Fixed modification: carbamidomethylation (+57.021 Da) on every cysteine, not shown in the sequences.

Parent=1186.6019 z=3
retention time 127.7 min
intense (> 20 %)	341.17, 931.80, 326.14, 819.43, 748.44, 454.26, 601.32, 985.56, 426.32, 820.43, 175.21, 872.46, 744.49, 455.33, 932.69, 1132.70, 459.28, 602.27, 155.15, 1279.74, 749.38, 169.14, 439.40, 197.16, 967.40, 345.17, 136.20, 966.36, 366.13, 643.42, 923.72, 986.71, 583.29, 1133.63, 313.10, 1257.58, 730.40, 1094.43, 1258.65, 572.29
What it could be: unknown
Observed mass: 3556.784 Da

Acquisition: Recorded for this sample: organism: Salmonella enterica serovar Typhimurium; material: cells; medium: M9CA medium with glucose. Digestion: trypsin. Instrument of acquisition: Orbitrap Fusion Lumos. Fragment m/z values are accurate only to about 0.5.